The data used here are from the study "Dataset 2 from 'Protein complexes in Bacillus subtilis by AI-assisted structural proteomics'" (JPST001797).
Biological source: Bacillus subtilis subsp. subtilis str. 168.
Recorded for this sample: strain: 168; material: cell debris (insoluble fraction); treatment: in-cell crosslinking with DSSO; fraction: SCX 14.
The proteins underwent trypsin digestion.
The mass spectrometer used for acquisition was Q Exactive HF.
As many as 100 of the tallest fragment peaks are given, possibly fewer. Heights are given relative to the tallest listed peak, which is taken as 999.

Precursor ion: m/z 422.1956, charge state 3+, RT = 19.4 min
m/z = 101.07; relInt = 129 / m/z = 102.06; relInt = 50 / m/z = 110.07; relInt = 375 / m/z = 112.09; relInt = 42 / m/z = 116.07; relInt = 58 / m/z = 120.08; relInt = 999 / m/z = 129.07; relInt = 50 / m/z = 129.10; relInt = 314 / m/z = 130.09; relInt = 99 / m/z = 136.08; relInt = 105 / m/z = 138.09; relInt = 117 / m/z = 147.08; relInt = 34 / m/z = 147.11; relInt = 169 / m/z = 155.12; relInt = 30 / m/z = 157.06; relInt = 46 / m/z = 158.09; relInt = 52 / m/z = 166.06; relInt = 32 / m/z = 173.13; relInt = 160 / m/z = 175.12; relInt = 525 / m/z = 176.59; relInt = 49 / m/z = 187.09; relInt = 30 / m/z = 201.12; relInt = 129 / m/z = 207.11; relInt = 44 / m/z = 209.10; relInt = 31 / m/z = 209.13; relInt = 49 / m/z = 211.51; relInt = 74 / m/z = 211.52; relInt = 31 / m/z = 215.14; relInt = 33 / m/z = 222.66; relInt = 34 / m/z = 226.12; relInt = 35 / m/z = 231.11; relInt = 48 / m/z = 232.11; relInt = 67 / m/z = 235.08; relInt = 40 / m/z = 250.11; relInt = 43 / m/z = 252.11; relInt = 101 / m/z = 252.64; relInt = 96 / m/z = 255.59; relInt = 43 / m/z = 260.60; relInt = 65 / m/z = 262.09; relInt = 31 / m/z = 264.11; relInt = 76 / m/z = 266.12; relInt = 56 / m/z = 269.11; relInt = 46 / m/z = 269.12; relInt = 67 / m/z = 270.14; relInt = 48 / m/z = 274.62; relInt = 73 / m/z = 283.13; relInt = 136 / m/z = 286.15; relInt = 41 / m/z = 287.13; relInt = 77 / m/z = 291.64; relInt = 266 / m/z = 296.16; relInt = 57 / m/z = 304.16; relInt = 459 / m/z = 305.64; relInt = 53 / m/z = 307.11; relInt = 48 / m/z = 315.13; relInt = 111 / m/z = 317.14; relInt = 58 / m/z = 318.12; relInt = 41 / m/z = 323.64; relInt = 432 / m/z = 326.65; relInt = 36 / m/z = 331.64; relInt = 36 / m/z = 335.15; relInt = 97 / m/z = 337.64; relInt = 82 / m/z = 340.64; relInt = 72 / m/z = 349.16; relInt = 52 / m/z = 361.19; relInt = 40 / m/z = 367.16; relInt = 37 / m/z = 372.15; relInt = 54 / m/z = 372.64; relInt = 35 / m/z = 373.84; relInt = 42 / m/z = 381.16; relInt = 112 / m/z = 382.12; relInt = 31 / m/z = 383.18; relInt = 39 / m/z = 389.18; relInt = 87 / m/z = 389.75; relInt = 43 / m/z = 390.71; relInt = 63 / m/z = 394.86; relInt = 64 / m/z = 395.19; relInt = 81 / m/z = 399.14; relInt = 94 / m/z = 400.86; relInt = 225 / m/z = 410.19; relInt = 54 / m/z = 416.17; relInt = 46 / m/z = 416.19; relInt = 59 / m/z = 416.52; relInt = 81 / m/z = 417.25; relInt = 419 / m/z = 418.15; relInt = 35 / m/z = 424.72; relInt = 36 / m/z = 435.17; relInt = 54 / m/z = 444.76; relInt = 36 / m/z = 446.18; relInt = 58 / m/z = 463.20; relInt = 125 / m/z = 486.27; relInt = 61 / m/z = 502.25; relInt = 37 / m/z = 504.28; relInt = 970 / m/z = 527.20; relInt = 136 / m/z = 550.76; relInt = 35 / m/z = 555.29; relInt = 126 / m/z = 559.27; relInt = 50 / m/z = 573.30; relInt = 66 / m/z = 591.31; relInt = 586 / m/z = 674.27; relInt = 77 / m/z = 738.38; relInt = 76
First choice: M[Oxidation]NHQFSSLER
Certainty: 0.99
Mods: oxidation on M1 | Elemental formula: C52H81N17O18S | Mass error: -1.3 ppm | Explained intensity: 63% | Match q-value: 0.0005 | Precursor neutral mass: 1263.565 Da | Order not fixed by the main ion series: none
Assignments: {"101.07": "imm Q", "102.06": "imm E", "110.07": "imm H", "112.09": "imm R-NH3", "120.08": "imm F", "158.09": "y1-NH3", "173.13": "internal SL-CO", "175.12": "y1", "201.12": "internal SL", "209.13": "y3^2", "252.11": "internal NH", "252.64": "y4^2", "255.59": "b4-NH3^2", "264.11": "b4^2", "266.12": "internal HQ", "286.15": "y2-H2O", "287.13": "y2-NH3", "296.16": "y5^2", "304.16": "y2", "335.15": "b3-CH4SO", "337.64": "b5^2", "372.15": "b6-H2O^2", "372.64": "b6-NH3^2", "381.16": "b6^2", "382.12": "b3-NH3", "399.14": "b3", "400.86": "parent-CH4SO^3", "416.19": "parent-H2O^3", "416.52": "parent-NH3^3", "417.25": "y3", "424.72": "y7-H2O^2", "463.20": "b4-CH4SO", "486.27": "y4-H2O", "502.25": "y8^2", "504.28": "y4", "527.20": "b4", "550.76": "y9-NH3^2", "559.27": "y9^2", "573.30": "y5-H2O", "591.31": "y5", "674.27": "b5", "738.38": "y6"}